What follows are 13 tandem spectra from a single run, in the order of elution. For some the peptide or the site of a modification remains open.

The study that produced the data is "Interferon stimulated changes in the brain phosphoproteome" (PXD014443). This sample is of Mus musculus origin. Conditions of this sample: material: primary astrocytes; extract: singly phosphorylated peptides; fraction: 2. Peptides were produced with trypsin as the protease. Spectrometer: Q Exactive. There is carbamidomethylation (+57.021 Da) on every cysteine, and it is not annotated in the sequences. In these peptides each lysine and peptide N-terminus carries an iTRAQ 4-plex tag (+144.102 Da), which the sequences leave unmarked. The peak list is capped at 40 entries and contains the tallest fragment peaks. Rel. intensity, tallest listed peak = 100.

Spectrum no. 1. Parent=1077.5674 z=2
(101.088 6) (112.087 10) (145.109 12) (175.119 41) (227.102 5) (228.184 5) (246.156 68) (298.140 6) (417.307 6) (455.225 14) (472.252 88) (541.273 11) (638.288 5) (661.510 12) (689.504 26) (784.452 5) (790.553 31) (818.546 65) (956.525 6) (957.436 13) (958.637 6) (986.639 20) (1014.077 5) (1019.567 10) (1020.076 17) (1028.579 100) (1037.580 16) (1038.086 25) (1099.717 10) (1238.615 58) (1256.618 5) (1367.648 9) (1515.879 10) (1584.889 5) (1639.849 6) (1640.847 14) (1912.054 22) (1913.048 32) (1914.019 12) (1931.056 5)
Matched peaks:
mz,ion
112.087,immonium R-NH3
145.109,cleaved tag
175.119,y1
227.102,internal-EP
246.156,y2
298.140,internal-EPA
417.307,b1
455.225,y4-NH3
472.252,y4
541.273,y5-H3PO4
661.510,a2
689.504,b2
790.553,a3
818.546,b3
957.436,y9-H3PO4
958.637,a5
986.639,b5
1028.579,parent-H3PO4++
1099.717,b6
1238.615,y12-H3PO4
1367.648,y13-H3PO4
1515.879,b10
1639.849,y14-H3PO4
Best hit: KKEPAISSQNS[Phospho]PEAR (very strong, 98%)

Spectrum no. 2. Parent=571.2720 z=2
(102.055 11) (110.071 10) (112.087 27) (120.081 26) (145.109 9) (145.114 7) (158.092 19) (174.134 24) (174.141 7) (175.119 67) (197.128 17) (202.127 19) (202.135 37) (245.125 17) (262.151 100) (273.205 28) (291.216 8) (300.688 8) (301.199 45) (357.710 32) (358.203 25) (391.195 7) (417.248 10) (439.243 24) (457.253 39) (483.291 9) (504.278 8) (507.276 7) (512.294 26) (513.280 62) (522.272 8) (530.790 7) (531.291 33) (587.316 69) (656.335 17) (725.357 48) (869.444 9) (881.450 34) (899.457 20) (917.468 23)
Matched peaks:
mz,ion
102.055,immonium E
112.087,immonium R-NH3
145.109,cleaved tag
158.092,y1-NH3
174.134,a1
175.119,y1
197.128,internal-PV
245.125,y2-NH3
262.151,y2
273.205,a2
301.199,b2
391.195,y3
457.253,b4-H3PO4
587.316,y5
656.335,y6-H3PO4
869.444,b8-H3PO4
Best hit: GVSS[Phospho]PVESR (very strong, 98%)

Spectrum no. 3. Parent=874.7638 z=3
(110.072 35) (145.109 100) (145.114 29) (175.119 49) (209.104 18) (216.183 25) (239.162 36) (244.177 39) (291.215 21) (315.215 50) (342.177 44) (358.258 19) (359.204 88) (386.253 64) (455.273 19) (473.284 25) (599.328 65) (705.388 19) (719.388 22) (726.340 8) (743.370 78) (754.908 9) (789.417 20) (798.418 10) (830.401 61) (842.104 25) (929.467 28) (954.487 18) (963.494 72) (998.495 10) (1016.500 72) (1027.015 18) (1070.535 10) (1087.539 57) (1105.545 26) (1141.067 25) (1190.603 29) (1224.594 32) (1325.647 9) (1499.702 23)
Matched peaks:
mz,ion
110.072,immonium H
145.109,cleaved tag
175.119,y1
209.104,internal-HA
216.183,a1
244.177,b1
315.215,b2
342.177,y3-NH3
358.258,a3
359.204,y3
386.253,b3
455.273,b4-H2O
473.284,b4
599.328,b6-H3PO4
719.388,b13-H3PO4++
726.340,y7-NH3
743.370,y7
754.908,b14-H3PO4++
798.418,b15-H3PO4++
830.401,y8
842.104,parent-H3PO4+++
929.467,y9
954.487,y18-H2O++
963.494,y18++
998.495,y10-H2O
1016.500,y10
1087.539,y11
1141.067,y23-H3PO4++
1224.594,y12
1325.647,y13
1499.702,y15
Best hit: VAASGS[Phospho]PGKSSTHASVSPASEPSR (very strong, 98%)

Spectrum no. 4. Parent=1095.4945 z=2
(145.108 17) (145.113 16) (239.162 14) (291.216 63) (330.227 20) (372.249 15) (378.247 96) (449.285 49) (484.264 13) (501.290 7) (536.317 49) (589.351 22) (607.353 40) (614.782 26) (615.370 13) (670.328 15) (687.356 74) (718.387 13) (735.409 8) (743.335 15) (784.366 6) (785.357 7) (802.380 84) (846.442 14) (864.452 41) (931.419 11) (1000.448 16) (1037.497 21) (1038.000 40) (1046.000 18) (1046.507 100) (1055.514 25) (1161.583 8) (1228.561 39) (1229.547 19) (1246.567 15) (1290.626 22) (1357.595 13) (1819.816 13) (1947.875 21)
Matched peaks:
mz,ion
145.108,cleaved tag
291.216,y1
372.249,b2
378.247,y2
449.285,y3
484.264,b3-NH3
501.290,b3
536.317,y4
607.353,y5
614.782,b10-H3PO4++
670.328,b5-NH3
687.356,b5
718.387,y6-NH3
735.409,y6
743.335,b12-H3PO4++
784.366,b6-H2O
785.357,b6-NH3
802.380,b6
846.442,y7-H2O
864.452,y7
931.419,b7
1000.448,b8-H3PO4
1046.507,parent-H3PO4++
1161.583,y10-H3PO4
1228.561,b10-H3PO4
1290.626,y11-H3PO4
1357.595,b11-H3PO4
Best hit: AREADDES[Phospho]LDEQASASK (very strong, 99%)

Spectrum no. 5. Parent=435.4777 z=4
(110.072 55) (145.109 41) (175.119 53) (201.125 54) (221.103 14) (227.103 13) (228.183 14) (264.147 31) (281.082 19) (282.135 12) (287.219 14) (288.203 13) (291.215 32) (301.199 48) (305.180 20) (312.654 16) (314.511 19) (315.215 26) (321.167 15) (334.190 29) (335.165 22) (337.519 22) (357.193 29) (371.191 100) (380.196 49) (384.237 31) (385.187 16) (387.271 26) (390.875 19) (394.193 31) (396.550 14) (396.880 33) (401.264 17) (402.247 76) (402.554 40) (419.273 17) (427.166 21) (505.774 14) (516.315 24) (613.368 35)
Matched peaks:
mz,ion
110.072,immonium H
145.109,cleaved tag
175.119,y1
288.203,y2
335.165,b5-H3PO4++
387.271,y3
516.315,y4
613.368,y5
Best hit: FHS[Phospho]GNKSPEVLR (weak, 55%) / FHSGNKS[Phospho]PEVLR (weak, 40%)

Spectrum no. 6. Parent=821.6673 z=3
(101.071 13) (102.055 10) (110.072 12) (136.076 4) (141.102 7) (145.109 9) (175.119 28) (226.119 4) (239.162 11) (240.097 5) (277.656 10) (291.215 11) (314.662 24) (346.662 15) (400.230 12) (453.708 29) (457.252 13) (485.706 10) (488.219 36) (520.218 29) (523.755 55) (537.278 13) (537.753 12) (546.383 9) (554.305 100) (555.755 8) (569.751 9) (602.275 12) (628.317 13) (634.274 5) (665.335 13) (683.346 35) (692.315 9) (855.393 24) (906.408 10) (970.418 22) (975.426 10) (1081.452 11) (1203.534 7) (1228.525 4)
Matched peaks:
mz,ion
101.071,immonium Q
102.055,immonium E
136.076,immonium Y
145.109,cleaved tag
175.119,y1
226.119,internal-PQ
277.656,y5++
346.662,b4++
400.230,y3
457.252,y4
485.706,b6++
520.218,b7-H3PO4++
537.278,y5-NH3
554.305,y5
569.751,b8-H3PO4++
628.317,b4-CH4SO
634.274,b9-H3PO4++
665.335,y6-H2O
683.346,y6
692.315,b4
906.408,b6-CH4SO
1081.452,y10-NH3
Best hit: M[Oxidation]REDYDS[Phospho]VEQDGDEPGPQR (very strong, 99%)

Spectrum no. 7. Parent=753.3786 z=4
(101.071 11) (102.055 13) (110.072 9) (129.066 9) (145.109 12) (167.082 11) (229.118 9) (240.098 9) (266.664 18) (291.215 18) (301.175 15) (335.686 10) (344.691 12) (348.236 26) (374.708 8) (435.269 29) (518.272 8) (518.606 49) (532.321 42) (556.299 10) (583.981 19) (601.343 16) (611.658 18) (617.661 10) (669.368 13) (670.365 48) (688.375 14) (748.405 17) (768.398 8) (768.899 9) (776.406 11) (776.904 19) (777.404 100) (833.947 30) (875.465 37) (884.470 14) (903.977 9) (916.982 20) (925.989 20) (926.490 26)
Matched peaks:
mz,ion
101.071,immonium Q
102.055,immonium E
145.109,cleaved tag
229.118,internal-DI
266.664,y4++
291.215,y1
301.175,y5-H3PO4++
344.691,y6-H3PO4++
348.236,y2
374.708,b4++
435.269,y3
518.606,b10+++
532.321,y4
556.299,b11+++
601.343,y5-H3PO4
669.368,b8++
688.375,y6-H3PO4
748.405,b4
768.398,b10-H2O++
768.899,b10-H2O++ isotope
777.404,b10++
833.947,b11++
875.465,b12-H2O++
884.470,b12++
925.989,b13-H2O++
926.490,b13-H2O++ isotope
Best hit: SKEDSKTETDITTVEQSS[Phospho]PSGK (very strong, 98%)

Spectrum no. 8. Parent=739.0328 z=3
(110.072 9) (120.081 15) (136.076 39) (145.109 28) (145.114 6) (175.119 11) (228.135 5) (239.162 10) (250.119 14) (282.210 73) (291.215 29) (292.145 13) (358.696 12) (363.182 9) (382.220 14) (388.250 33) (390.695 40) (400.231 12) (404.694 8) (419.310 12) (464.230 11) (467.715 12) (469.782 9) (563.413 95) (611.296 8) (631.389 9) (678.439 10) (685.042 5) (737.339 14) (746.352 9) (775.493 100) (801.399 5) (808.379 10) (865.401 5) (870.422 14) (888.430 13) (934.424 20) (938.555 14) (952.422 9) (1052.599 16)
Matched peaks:
mz,ion
120.081,immonium F
136.076,immonium Y
145.109,cleaved tag
228.135,internal-IN
282.210,y2++
291.215,y1
292.145,b1
363.182,b2
388.250,y4++
400.231,b3-CH4SO
464.230,b3
469.782,y5++
563.413,y2
611.296,b4
678.439,y3
737.339,b6-H3PO4
775.493,y4
808.379,b7-H3PO4
865.401,b8-H3PO4
938.555,y5
1052.599,y6
Best hit: M[Oxidation]ATFGS[Phospho]AGSINYPDKK (very strong, 98%)

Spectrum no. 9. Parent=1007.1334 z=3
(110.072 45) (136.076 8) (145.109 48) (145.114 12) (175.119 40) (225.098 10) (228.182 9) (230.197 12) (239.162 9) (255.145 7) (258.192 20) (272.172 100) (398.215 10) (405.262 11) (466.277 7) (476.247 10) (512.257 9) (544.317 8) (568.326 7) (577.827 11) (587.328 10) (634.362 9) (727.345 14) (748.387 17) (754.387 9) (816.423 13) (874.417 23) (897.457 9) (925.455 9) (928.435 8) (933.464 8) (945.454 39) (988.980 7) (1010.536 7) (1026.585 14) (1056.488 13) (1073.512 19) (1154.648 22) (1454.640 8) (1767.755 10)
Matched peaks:
mz,ion
110.072,immonium H
136.076,immonium Y
145.109,cleaved tag
175.119,y1
225.098,internal-SH
230.197,a1
255.145,y2-NH3
258.192,b1
272.172,y2
398.215,y4-H3PO4
405.262,b2
512.257,y5-H3PO4
568.326,b3
577.827,b7++
587.328,internal-GEKQ
727.345,y7-H3PO4
748.387,b10++
754.387,b5
874.417,y8-H3PO4
945.454,y9-H3PO4
988.980,b14++
1026.585,b6
1073.512,y10-H3PO4
1154.648,b7
1767.755,y16-H3PO4
Best hit: IFYGEKQPEDESHQAFSQNGS[Phospho]PR (very strong, 99%)

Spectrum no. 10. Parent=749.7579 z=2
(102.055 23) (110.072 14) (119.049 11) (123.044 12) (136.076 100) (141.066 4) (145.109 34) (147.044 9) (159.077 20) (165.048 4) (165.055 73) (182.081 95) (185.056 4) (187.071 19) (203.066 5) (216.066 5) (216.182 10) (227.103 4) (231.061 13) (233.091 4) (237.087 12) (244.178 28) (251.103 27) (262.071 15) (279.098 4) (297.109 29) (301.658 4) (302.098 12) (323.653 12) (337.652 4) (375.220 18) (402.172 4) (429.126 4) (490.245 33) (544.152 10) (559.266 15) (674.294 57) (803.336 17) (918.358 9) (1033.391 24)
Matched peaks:
mz,ion
102.055,immonium E
136.076,immonium Y
145.109,cleaved tag
159.077,internal-DA-CO
182.081,y1
187.071,internal-DA
203.066,internal-DD-CO
216.182,a1
231.061,internal-DD
244.178,b1
279.098,y2-H2O
297.109,y2
302.098,internal-DDA
375.220,b2
490.245,b3
559.266,b4-H3PO4
674.294,b5-H3PO4
803.336,b6-H3PO4
918.358,b7-H3PO4
1033.391,b8-H3PO4
Best hit: VMDS[Phospho]DEDDADY (very strong, 99%)

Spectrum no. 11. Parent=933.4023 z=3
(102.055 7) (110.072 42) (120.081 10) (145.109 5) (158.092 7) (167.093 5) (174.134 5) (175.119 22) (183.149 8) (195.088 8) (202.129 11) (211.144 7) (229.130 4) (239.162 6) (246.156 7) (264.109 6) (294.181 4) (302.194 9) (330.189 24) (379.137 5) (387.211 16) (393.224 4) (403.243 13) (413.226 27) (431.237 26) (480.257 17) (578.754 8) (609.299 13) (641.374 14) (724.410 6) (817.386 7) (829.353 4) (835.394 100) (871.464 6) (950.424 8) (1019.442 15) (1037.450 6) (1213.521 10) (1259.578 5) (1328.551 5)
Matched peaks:
mz,ion
102.055,immonium E
110.072,immonium H
120.081,immonium F
145.109,cleaved tag
158.092,y1-NH3
167.093,internal-GH-CO
174.134,a1
175.119,y1
183.149,internal-PL-CO
195.088,internal-GH
202.129,b1
211.144,internal-PL
229.130,y2-NH3
246.156,y2
302.194,a2
330.189,b2
393.224,y3
403.243,a3
413.226,b3-H2O
431.237,b3
480.257,y4
578.754,y10-H3PO4++
609.299,y5
641.374,b5
724.410,b6-H2O
817.386,y7-H2O
835.394,y7
871.464,b7
950.424,y8
1019.442,y9-H3PO4
1213.521,y11-H3PO4
1259.578,b11
1328.551,y12-H3PO4
Best hit: GQTPLTEGSEDLDGHS[Phospho]DPEESFAR (very strong, 99%)

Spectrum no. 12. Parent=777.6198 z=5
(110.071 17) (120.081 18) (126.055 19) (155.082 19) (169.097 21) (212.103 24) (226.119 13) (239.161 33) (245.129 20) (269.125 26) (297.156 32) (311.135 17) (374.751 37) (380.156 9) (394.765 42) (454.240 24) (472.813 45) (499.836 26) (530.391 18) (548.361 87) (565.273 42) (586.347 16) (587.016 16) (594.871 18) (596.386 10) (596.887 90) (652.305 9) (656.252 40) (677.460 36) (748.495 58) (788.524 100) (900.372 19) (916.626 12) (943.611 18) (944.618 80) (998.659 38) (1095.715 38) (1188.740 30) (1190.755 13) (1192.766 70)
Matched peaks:
mz,ion
120.081,immonium F
155.082,internal-PG
169.097,internal-AP
212.103,internal-PGG
226.119,internal-QP
245.129,internal-PF
269.125,internal-PGGG
297.156,internal-PAQ
374.751,b4++
394.765,y4++
472.813,b6++
499.836,y6++
530.391,b2
548.361,y7++
586.347,y15+++
594.871,b8++
596.887,y8++
677.460,b3
748.495,b4
788.524,y4
916.626,a6
944.618,b6
998.659,y6
1095.715,y7
1188.740,b8
1192.766,y8
Best hit: KLFAPVPFPSGSTEDVS[Phospho]PGGGPAQPPPLPQKK (weak, 45%) / KLFAPVPFPS[Phospho]GSTEDVSPGGGPAQPPPLPQKK (very weak, 20%) / KLFAPVPFPSGS[Phospho]TEDVSPGGGPAQPPPLPQKK (very weak, 15%) / KLFAPVPFPSGST[Phospho]EDVSPGGGPAQPPPLPQKK (very weak, 10%)

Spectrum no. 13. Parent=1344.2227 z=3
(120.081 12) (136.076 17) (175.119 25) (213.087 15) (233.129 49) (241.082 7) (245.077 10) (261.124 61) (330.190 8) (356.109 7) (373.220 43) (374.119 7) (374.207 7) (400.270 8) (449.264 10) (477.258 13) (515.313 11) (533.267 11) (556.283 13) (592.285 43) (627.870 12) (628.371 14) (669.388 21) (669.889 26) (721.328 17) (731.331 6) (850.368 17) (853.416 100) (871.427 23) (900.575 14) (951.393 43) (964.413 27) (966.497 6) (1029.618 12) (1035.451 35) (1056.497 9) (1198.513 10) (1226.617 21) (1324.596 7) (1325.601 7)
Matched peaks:
mz,ion
120.081,immonium F
136.076,immonium Y
175.119,y1
233.129,internal-PY-CO
245.077,internal-DE
261.124,internal-PY
330.190,b2
356.109,internal-DEE-H2O
373.220,y3
374.119,internal-DEE
374.207,internal-LPY
449.264,a3
477.258,b3
556.283,y5-H3PO4
592.285,b4
721.328,b5
850.368,b6
853.416,y8-H3PO4
951.393,y8
964.413,b7
966.497,y9-H3PO4
1035.451,b8
1198.513,b9
1226.617,y11-H3PO4
1324.596,y11
1325.601,y11 isotope
Best hit: ANFDEENAYFEDEEEDSSNVDLPYIPAENS[Phospho]PTR (strong, 90%)